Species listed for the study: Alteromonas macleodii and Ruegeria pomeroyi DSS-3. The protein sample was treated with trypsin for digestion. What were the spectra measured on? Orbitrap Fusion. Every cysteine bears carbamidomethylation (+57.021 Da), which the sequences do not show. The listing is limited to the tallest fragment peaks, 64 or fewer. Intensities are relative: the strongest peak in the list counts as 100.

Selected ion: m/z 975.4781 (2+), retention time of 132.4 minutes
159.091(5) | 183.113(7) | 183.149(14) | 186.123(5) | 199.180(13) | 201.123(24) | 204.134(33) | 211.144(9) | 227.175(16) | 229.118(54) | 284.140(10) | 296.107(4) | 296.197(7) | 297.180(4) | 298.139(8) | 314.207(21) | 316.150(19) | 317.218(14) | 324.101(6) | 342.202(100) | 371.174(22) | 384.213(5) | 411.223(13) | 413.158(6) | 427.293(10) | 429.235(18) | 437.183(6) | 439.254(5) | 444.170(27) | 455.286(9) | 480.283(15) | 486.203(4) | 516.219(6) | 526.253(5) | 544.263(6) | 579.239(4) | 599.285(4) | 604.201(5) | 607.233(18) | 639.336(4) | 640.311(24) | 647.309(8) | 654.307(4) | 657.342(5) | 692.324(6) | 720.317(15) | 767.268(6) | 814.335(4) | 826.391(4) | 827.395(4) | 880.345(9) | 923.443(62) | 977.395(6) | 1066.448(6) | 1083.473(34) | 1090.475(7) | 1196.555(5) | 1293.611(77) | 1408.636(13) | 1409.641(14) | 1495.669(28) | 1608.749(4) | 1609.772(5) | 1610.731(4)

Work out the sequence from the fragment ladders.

Precursor record: m/z 975.4781 | charge 2+ | neutral mass 1948.942 Da.

The y ladder begins at 19.018 (water plus a proton) and is read from the C-terminus:
y2 204.134: +185.116 = perhaps G + K (order unknown)
y3 317.218: +113.084 = L/I
y4 480.283: +163.065 = Y
y5 640.311: +160.028 = C(+57.02)
y6 826.391: +186.080 = W
y7 923.443: +97.052 = P
y8 1083.473: +160.030 = C(+57.02)
y9 1196.555: +113.082 = L/I
y10 1293.611: +97.056 = P
y11 1408.636: +115.025 = D
y12 1495.669: +87.033 = S
y13 1608.749: +113.080 = L/I
Step from the final y ion to the whole peptide (MH+): 341.20 = a gap, left open

The b-ion series, read from the N-terminus, with a start of 1.007 (one proton):
b2 229.118: +228.111 = perhaps D + L/I, or E + V, or M + P (order unknown)
b3 342.202: +113.084 = L/I
b4 455.286: +113.084 = L/I
b6 657.342: +202.056 = perhaps D + S (order unknown)

Together the steps give [gap 228.111]LLSDPLCPWCYL[gap 185.116], with each open stretch written as its mass. Leu and Ile weigh the same, so both are written L.

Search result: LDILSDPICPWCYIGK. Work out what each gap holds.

Gap 228.111 -> LD (228.111)
Gap 185.116 -> GK (185.116)
Total: 1948.943 Da calculated, 1948.942 Da from the precursor.

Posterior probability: 0.99
Peak labels: 204.13 -> y2, 317.22 -> y3, 480.28 -> y4, 640.31 -> y5, 826.39 -> y6, 923.44 -> y7, 1083.47 -> y8, 1196.56 -> y9, 1293.61 -> y10, 647.31 -> y10++, 1408.64 -> y11, 1495.67 -> y12, 1608.75 -> y13, 229.12 -> b2, 342.20 -> b3, 455.29 -> b4, 657.34 -> b6, 186.12 -> y2-H2O, 1066.45 -> y8-NH3, 639.34 -> b6-H2O, 201.12 -> a2, 314.21 -> a3, 427.29 -> a4, 183.15 -> internal PI-CO, 199.18 -> internal IL-CO, 211.14 -> internal PI, 227.18 -> internal IL, 284.14 -> internal PW, 296.11 -> internal CY-CO, 298.14 -> internal LSD-H2O, 316.15 -> internal LSD, 324.10 -> internal CY, 371.17 -> internal PIC, 429.24 -> internal DILS, 437.18 -> internal CYI, 444.17 -> internal CPW, 486.20 -> internal DPIC, 604.20 -> internal CPWC, 607.23 -> internal PWCY, 654.31 -> internal PICPW, 720.32 -> internal PWCYI, 814.34 -> internal PICPWC, 159.09 -> imm. W, 1409.64 -> y11 isotope